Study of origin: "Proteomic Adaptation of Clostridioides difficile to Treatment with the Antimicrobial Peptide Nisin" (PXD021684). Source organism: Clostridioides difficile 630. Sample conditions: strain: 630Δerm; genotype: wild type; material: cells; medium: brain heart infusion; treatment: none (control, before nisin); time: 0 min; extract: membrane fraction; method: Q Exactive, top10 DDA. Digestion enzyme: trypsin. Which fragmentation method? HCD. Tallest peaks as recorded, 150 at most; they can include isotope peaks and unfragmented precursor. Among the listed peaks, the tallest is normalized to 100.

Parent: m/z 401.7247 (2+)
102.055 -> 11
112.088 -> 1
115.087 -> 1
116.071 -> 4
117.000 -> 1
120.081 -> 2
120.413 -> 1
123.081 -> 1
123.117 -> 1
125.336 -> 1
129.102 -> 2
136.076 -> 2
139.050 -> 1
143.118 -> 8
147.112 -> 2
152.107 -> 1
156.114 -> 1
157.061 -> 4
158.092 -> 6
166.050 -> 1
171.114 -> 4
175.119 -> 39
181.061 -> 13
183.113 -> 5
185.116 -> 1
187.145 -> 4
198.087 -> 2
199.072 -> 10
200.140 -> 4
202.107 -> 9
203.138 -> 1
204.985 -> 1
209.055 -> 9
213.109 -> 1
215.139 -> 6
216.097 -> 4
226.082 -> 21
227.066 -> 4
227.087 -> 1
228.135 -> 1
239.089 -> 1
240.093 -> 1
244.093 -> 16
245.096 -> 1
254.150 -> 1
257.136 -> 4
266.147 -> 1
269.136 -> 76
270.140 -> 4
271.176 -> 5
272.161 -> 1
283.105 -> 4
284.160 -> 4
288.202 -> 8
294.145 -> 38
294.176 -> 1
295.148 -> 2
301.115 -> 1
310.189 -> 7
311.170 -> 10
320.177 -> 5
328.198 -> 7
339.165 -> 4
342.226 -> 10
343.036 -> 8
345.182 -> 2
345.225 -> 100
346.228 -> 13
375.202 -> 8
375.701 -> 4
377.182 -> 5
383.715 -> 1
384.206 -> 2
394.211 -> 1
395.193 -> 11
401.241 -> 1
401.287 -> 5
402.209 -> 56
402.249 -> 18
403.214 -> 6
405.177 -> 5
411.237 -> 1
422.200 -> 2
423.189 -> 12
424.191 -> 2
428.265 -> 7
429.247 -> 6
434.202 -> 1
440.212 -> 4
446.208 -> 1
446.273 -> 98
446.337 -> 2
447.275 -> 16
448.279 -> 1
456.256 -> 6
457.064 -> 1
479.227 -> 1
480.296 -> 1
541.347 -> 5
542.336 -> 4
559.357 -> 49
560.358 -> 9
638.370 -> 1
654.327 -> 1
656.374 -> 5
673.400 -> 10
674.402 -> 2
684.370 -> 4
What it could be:
* ENLTGIR - 0.98
PTMs: none
Share of listed intensity explained: 53%
Bonds covered: 6 of 6
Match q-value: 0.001
Source protein: ABC-type transport system, multidrug-family ATP-binding/permease protein (CD630_28180, Q183Q4)
Measured neutral mass: 801.435 Da
Order taken from the database: none
Assigned peaks: 345.225 y3, 446.273 y4, 559.357 y5, 175.119 y1, 226.082 b2-H2O, 244.093 b2, 447.275 y4 isotope, 346.228 y3 isotope, 102.055 a1, 673.400 y6, 560.358 y5 isotope, 288.202 y2, 143.118 internal GI-CO, 328.198 y3-NH3, 428.265 y4-H2O, 215.139 internal LT, 429.247 y4-NH3, 158.092 y1-NH3, 656.374 y6-NH3, 271.176 y2-NH3, 541.347 y5-H2O, 187.145 internal LT-CO, 216.097 a2, 200.140 internal NL-CO, 171.114 internal GI, 440.212 b4-H2O, 339.165 b3-H2O, 227.066 b2-NH3, 674.402 y6 isotope, 254.150 internal LTG-H2O, 448.279 y4 2nd isotope, 272.161 internal LTG, 227.087 b2-H2O isotope, 112.088 immonium R-NH3, 245.096 b2 isotope, 228.135 internal NL